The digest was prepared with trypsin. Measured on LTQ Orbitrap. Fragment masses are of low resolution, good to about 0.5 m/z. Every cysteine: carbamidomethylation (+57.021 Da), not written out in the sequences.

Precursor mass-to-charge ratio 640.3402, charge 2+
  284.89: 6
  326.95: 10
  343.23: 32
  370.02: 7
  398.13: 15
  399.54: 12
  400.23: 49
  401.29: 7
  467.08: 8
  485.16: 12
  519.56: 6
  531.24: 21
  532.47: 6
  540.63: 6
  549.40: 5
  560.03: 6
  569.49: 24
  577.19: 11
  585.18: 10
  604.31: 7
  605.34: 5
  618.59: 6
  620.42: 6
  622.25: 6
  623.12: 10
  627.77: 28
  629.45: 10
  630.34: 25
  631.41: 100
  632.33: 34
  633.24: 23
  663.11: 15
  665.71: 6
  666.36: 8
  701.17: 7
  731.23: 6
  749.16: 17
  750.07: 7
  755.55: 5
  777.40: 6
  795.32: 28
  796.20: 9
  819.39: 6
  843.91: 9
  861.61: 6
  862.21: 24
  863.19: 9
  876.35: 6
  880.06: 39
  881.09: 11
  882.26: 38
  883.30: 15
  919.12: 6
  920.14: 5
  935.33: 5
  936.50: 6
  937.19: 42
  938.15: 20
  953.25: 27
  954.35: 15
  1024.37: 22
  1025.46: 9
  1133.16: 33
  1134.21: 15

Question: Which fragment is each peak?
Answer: {"y3 +PVK": 343.23, "y4 +G": 400.23, "y5 +M": 531.24, "y7 +YT": 795.32, "y8 +S": 882.26, "y9 +A": 953.25, "y10 +A": 1024.37, "y11^2 +I": 569.49, "b4": 326.95, "b5 +A": 398.13, "b6 +S": 485.16, "b8 +YT": 749.16, "b9 +M": 880.06, "b10 +G": 937.19, "b12 +PV": 1133.16, "y7-H2O": 777.40, "y9-H2O": 935.33, "b6-H2O": 467.08, "b7-H2O": 630.34, "b8-H2O": 731.23, "b9-H2O": 862.21, "a5": 370.02, "p-H2O^2": 631.41, "y4 iso1": 401.29, "b8 iso1": 750.07, "y7 iso1": 796.20, "b9-H2O iso1": 863.19, "b9 iso1": 881.09, "y8 iso1": 883.30, "b10 iso1": 938.15, "y9 iso1": 954.35, "y10 iso1": 1025.46, "b12 iso1": 1134.21}

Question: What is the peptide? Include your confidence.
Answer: AAIAASYTMGPVK, 99%

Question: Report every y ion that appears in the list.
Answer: y3, y4, y5, y7, y8, y9, y10 and y11.

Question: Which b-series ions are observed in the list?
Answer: b4, b5, b6, b8, b9, b10 and b12.

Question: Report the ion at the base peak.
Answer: Peak m/z 631.41 -> p-H2O^2: the whole peptide after loss of water.